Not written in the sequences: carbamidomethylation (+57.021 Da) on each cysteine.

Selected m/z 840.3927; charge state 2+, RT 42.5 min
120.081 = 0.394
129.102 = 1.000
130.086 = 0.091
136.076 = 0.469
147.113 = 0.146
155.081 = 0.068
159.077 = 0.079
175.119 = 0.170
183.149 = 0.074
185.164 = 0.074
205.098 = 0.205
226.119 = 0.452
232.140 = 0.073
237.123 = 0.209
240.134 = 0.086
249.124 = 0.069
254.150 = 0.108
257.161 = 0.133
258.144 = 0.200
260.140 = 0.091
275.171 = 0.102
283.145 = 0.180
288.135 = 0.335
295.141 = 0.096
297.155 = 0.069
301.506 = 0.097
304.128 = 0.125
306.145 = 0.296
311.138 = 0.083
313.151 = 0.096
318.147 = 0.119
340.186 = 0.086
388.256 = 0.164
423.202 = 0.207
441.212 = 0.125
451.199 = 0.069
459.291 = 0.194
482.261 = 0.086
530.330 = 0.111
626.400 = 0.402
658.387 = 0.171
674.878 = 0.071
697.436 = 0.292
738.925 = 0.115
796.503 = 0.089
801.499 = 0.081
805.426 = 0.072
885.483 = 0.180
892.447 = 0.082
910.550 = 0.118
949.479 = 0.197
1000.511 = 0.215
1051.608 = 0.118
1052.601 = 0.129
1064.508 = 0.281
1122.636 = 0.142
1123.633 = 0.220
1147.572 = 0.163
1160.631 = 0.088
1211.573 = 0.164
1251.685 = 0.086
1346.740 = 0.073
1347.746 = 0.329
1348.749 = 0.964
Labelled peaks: 120.081 [imm F]; 129.102 [y1-H2O]; 130.086 [y1-NH3]; 136.076 [imm Y]; 147.113 [y1]; 205.098 [b2]; 257.161 [y2-H2O]; 258.144 [y2-NH3]; 275.171 [y2]; 288.135 [b3-H2O]; 306.145 [b3]; 388.256 [y3]; 451.199 [b4-H2O]; 459.291 [y4]; 530.330 [y5]; 658.387 [y7]; 805.426 [y8]; 885.483 [y10-CH4SO]; 892.447 [y9]; 949.479 [y10]; 1000.511 [y11-CH4SO]; 1064.508 [y11]; 1147.572 [y12-CH4SO]; 1211.573 [y12]
Peptide call: FGTYFDGSM(+15.99)GAAALQK
Certainty: 0.99
Calculated mass: 1678.7661 Da; Error: +2.8 ppm; Share of listed intensity explained: 47%; Bond coverage: 13 of 15; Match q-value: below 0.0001; Protein: DNA-directed RNA polymerase subunit beta' (rpoC, A0ABY6I9X6); Protein positions: 248-263; Species: Streptomyces peucetius; Observed mass: 1678.771 Da; Stretches of unproven order: F1-G2, G10-A11

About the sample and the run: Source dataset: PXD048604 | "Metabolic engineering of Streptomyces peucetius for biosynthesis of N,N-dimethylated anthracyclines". The sample derives from Streptomyces peucetius subsp. caesius. Protease used: trypsin. MS instrument: Q Exactive HF | fragmentation: HCD.